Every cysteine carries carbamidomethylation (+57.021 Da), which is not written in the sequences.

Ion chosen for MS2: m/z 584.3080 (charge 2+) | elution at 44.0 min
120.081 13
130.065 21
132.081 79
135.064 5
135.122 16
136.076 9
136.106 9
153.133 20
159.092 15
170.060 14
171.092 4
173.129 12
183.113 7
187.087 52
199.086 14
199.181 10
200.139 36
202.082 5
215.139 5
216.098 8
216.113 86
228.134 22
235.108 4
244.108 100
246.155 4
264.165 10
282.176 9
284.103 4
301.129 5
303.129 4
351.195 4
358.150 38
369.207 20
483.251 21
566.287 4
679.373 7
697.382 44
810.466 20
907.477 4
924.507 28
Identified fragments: y1 = 153.133, y2 = 282.176, y3 = 369.207, y4 = 483.251, y6 = 697.382, y7 = 810.466, y8 = 924.507, b2 = 244.108, b3 = 358.150, y1-H2O = 135.122, y1-NH3 = 136.106, y2-H2O = 264.165, y3-H2O = 351.195, y5-H2O = 566.287, y6-H2O = 679.373, y8-NH3 = 907.477, a2 = 216.113, int. NI-CO = 200.139, int. NS = 202.082, int. LT = 215.139, int. TN = 216.098, int. NI = 228.134, int. WN = 301.129, int. TNS = 303.129, W immonium = 159.092
Candidate: GWNILTNSEK[Label:13C(6)]
Assignment confidence: 0.99
Formula: C45[13C]6H80N14O17
Precursor error: -1.1 ppm
Bonds covered: 7 of 9
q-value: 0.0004
From protein: NADH-ubiquinone oxidoreductase 75 kDa subunit, mitochondrial (Ndufs1, Q91VD9)
Protein's organism: Mus musculus
Order not shown by the fragments: G1-W2, L5-T6

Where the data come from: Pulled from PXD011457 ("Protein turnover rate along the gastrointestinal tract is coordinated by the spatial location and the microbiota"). Species: Mus musculus. Sample details: treatment: germ-free. Digest: trypsin. MS/MS fragmentation: HCD.